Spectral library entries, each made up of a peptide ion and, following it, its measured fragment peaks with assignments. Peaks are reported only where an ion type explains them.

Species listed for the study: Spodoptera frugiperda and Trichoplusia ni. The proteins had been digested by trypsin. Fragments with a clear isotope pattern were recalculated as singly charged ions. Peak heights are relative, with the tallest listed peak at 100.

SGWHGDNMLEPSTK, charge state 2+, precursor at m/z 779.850
mz 129.102; height 15; label y1-18
mz 147.113; height 13; label y1
mz 159.092; height 32; label immonium W
mz 230.150; height 7; label y2-18
mz 248.159; height 15; label y2
mz 335.194; height 12; label y3
mz 432.244; height 100; label y4
mz 440.208; height 11; label a4
mz 468.199; height 11; label b4
mz 543.275; height 11; label y5-18
mz 754.292; height 10; label b7
mz 771.341; height 10; label prec-17^2
mz 885.330; height 11; label b8
mz 998.421; height 13; label b9
mz 1091.506; height 35; label y10
mz 1127.461; height 46; label b10
mz 1228.569; height 24; label y11
Estimated probability: 0.99

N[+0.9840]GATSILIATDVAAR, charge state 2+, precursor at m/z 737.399
mz 173.056; height 9; label b2
mz 175.119; height 5; label y1
mz 244.092; height 14; label b3
mz 327.132; height 3; label b4-18
mz 345.143; height 5; label b4
mz 414.162; height 13; label b5-18
mz 416.261; height 16; label y4
mz 432.174; height 3; label b5
mz 527.248; height 17; label b6-18
mz 531.285; height 8; label y5
mz 632.341; height 20; label y6
mz 640.327; height 3; label b7-18
mz 703.374; height 60; label y7
mz 816.460; height 71; label y8
mz 929.542; height 100; label y9
mz 1042.632; height 31; label y10
mz 1129.652; height 33; label y11
mz 1230.703; height 9; label y12
Estimated probability: 0.99